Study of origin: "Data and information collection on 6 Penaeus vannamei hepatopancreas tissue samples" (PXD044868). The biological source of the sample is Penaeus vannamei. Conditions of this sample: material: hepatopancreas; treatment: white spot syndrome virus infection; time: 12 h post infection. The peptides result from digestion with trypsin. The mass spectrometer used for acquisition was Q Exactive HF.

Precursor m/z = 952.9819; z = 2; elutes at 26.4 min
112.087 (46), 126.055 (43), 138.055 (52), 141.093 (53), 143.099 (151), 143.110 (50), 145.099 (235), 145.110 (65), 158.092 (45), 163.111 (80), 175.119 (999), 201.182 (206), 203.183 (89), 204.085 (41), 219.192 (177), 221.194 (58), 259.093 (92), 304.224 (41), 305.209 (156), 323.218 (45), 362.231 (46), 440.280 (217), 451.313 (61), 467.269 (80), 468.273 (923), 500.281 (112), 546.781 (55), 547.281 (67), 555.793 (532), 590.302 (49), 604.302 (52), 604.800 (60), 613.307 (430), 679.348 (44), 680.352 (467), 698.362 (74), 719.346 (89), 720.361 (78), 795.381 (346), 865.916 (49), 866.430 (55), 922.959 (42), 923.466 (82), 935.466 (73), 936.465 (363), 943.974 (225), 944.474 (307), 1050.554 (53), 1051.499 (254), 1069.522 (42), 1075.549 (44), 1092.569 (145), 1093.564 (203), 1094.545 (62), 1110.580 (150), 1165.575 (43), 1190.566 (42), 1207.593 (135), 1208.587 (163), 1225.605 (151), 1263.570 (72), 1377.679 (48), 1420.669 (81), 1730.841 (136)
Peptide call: [+304.2054]-YPDN[+0.9840]RPHGYPLDR [moderate, 75%] / [+304.2054]-YPDN[+0.9840]PRHGYPLDR [very low, 25%]
Precursor neutral mass: 1903.949 Da
Assignments under the best match: 112.087 [imm. R-NH3], 158.092 [y1-NH3+], 175.119 [y1+], 305.209 [intact tag], 440.280 [a1+], 468.273 [b1+], 500.281 [y4+], 547.281 [y9-NH3++], 555.793 [y9++], 604.302 [y10-H2O++], 604.800 [y10-H2O++ iso1], 613.307 [y10++], 680.352 [b3+], 719.346 [y12++], 720.361 [y6+], 795.381 [b4+], 865.916 [b12++], 936.465 [y8-H2O+], 943.974 [precursor-H2O++], 944.474 [precursor-NH3++], 1092.569 [y9-H2O+], 1110.580 [y9+], 1207.593 [y10-H2O+], 1208.587 [y10-NH3+], 1225.605 [y10+], 1420.669 [y12-NH3+], 1730.841 [b12+]